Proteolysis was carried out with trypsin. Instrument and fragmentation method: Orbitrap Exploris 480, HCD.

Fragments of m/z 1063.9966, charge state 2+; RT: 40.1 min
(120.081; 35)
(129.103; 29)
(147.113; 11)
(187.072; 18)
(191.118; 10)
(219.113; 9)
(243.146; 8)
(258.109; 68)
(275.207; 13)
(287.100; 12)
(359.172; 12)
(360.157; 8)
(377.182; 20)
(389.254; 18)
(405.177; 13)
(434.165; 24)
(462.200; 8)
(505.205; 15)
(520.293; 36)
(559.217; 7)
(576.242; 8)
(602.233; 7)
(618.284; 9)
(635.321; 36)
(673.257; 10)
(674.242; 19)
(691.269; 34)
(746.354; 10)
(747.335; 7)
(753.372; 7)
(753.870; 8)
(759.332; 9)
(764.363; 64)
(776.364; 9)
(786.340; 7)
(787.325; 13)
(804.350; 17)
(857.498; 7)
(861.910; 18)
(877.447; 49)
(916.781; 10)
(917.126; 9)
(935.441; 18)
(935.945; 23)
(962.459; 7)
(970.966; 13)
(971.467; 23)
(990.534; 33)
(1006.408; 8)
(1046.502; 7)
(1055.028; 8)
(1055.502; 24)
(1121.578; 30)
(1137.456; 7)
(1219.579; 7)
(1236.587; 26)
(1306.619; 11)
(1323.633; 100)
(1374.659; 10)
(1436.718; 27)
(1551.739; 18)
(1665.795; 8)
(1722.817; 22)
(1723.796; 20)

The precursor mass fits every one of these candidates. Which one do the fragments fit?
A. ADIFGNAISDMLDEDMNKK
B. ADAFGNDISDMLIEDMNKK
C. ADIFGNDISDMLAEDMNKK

(B)

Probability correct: 99%
Identified fragments: Imm-F = 120.081, y1-H2O = 129.103, y1 = 147.113, b2 = 187.072, internal AF-CO = 191.118, internal AF = 219.113, internal NK = 243.146, b3 = 258.109, y2 = 275.207, internal GND = 287.100, internal DML = 360.157, a4 = 377.182, y3 = 389.254, b4 = 405.177, internal FGND = 434.165, b5 = 462.200, y4 = 520.293, b6-NH3 = 559.217, b6 = 576.242, y5 = 635.321, b7-H2O = 673.257, b7-NH3 = 674.242, b7 = 691.269, y6-H2O = 746.354, y6-NH3 = 747.335, y6 = 764.363, a8 = 776.364, b8-H2O = 786.340, b8-NH3 = 787.325, b8 = 804.350, y15^2 = 861.910, y7 = 877.447, y16^2 = 935.441, y16^2 isotope = 935.945, y17-NH3^2 = 962.459, y17^2 = 970.966, y17^2 isotope = 971.467, y8 = 990.534, b10 = 1006.408, y9 = 1121.578, b11 = 1137.456, y10-NH3 = 1219.579, y10 = 1236.587, y11-NH3 = 1306.619, y11 = 1323.633, y12 = 1436.718, y13 = 1551.739, y14 = 1665.795, y15 = 1722.817